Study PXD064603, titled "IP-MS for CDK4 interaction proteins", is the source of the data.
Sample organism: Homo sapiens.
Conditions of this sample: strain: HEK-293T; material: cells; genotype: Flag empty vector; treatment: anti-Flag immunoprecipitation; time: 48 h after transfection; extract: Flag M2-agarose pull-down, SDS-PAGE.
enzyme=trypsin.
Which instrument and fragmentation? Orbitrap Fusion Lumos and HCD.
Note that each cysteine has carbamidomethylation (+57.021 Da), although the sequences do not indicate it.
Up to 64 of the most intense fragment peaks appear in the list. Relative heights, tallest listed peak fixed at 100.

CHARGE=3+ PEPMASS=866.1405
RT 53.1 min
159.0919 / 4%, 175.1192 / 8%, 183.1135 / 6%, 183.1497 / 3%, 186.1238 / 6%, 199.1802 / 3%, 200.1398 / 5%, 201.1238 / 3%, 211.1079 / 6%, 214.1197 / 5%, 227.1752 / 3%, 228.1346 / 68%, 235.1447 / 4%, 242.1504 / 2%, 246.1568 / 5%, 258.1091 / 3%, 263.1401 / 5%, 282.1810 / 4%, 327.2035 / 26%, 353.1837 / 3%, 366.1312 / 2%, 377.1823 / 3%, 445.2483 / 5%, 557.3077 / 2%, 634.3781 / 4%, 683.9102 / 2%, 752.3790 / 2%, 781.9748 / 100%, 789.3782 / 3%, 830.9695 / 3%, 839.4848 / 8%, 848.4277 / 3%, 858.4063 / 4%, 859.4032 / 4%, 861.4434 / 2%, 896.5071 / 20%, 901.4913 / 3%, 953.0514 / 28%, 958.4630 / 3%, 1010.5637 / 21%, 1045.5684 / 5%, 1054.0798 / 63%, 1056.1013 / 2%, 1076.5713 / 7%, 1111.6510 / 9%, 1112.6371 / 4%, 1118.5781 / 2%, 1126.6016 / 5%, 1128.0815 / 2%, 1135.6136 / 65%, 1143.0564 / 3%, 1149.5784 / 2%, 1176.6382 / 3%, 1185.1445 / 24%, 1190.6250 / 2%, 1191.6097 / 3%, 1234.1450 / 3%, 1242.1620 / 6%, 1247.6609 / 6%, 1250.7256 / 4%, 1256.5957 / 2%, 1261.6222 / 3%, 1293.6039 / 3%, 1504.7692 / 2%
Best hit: INVYSDLNDPVVRPLGSENLLLR
Reliability: very high, 99%
Modified residues: none
Theoretical neutral mass: 2595.4021 Da
Mass error: -0.9 ppm
Cleavages seen: 13 of 22
From protein: Phospholipid-transporting ATPase IH (ATP11A, P98196)
Position in protein: 230-252
Taxon: Homo sapiens
Neutral mass: 2595.400 Da
Order not shown by the fragments: P10-V11, P14-L22
Assignments:
159.0919 / 4% <unassigned>, 175.1192 / 8% <y(1)>, 183.1135 / 6% <unassigned>, 183.1497 / 3% <unassigned>, 186.1238 / 6% <internal NV-CO>, 199.1802 / 3% <internal LL-CO>, 200.1398 / 5% <a(2)>, 201.1238 / 3% <unassigned>, 211.1079 / 6% <b(2)-NH3>, 214.1197 / 5% <internal NV>, 227.1752 / 3% <internal LL>, 228.1346 / 68% <b(2)>, 235.1447 / 4% <internal VY-CO>, 242.1504 / 2% <unassigned>, 246.1568 / 5% <unassigned>, 258.1091 / 3% <unassigned>, 263.1401 / 5% <internal VY>, 282.1810 / 4% <unassigned>, 327.2035 / 26% <b(3)>, 353.1837 / 3% <unassigned>, 366.1312 / 2% <internal YSD>, 377.1823 / 3% <internal NVY>, 445.2483 / 5% <unassigned>, 557.3077 / 2% <unassigned>, 634.3781 / 4% <y(11)++>, 683.9102 / 2% <y(12)++>, 752.3790 / 2% <unassigned>, 781.9748 / 100% <y(14)++>, 789.3782 / 3% <unassigned>, 830.9695 / 3% <y(15)-NH3++>, 839.4848 / 8% <y(15)++>, 848.4277 / 3% <unassigned>, 858.4063 / 4% <unassigned>, 859.4032 / 4% <unassigned>, 861.4434 / 2% <unassigned>, 896.5071 / 20% <y(16)++>, 901.4913 / 3% <unassigned>, 953.0514 / 28% <y(17)++>, 958.4630 / 3% <unassigned>, 1010.5637 / 21% <y(18)++>, 1045.5684 / 5% <y(19)-NH3++>, 1054.0798 / 63% <y(19)++>, 1056.1013 / 2% <unassigned>, 1076.5713 / 7% <unassigned>, 1111.6510 / 9% <y(10)>, 1112.6371 / 4% <unassigned>, 1118.5781 / 2% <unassigned>, 1126.6016 / 5% <y(20)-H2O++>, 1128.0815 / 2% <unassigned>, 1135.6136 / 65% <y(20)++>, 1143.0564 / 3% <unassigned>, 1149.5784 / 2% <unassigned>, 1176.6382 / 3% <y(21)-NH3++>, 1185.1445 / 24% <y(21)++>, 1190.6250 / 2% <unassigned>, 1191.6097 / 3% <unassigned>, 1234.1450 / 3% <unassigned>, 1242.1620 / 6% <y(22)++>, 1247.6609 / 6% <unassigned>, 1250.7256 / 4% <y(11)-NH3>, 1256.5957 / 2% <unassigned>, 1261.6222 / 3% <unassigned>, 1293.6039 / 3% <unassigned>, 1504.7692 / 2% <unassigned>